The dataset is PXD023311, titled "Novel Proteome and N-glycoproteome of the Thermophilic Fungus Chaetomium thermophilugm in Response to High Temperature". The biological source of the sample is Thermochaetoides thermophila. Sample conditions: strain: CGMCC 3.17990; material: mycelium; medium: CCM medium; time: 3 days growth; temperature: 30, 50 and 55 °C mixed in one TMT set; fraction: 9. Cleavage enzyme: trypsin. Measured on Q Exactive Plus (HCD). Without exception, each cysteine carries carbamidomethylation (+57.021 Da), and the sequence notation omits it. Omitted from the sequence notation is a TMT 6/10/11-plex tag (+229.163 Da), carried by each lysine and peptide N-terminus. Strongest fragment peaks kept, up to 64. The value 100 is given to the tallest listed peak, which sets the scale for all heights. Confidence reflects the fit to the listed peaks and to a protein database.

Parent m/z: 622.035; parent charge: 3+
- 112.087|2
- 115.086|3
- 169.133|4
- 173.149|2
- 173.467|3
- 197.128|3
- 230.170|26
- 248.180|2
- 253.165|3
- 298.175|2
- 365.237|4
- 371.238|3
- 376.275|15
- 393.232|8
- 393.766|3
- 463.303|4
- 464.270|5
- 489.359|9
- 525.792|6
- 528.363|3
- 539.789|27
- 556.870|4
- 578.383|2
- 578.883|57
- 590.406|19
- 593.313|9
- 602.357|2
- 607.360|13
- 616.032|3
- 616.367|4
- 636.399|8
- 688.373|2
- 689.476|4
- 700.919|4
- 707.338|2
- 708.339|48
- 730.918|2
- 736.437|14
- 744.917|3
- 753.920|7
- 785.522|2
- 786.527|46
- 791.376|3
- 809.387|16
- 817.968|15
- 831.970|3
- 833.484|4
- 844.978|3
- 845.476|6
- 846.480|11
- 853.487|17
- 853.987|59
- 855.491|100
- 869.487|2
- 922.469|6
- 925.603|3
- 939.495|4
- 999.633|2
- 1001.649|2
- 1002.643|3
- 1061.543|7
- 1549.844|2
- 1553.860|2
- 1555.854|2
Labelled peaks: 112.087 is Imm-R-NH3, 169.133 is internal PV-CO, 197.128 is internal PV, 230.170 is intact tag, 298.175 is internal PVT, 365.237 is a1, 371.238 is internal TLR, 376.275 is y1, 393.232 is b1, 393.766 is y5²⁺, 463.303 is y6-NH3²⁺, 464.270 is b2, 489.359 is y2, 528.363 is y7²⁺, 539.789 is b7²⁺, 578.883 is y8²⁺, 590.406 is y3, 593.313 is b3, 616.032 is p-H2O³⁺, 616.367 is p-H2O³⁺ M+1, 636.399 is y9²⁺, 688.373 is b10²⁺, 689.476 is y4, 700.919 is y10²⁺, 708.339 is b4, 736.437 is y11²⁺, 744.917 is b11²⁺, 786.527 is y5, 791.376 is b5-H2O, 809.387 is b5, 922.469 is b6, 925.603 is y6-NH3, 1061.543 is b7-NH3
Best hit: YAEDTLRPVTIK
Chance of being right: 99%
Other candidates: none in contention
Monoisotopic mass: 1863.0871 Da
Explained intensity: 56%
Bond coverage: 11 of 11
From protein: Uncharacterized protein (CTHT_0033440, G0S5S4)
Residues: 35-46
Protein's organism: Chaetomium thermophilum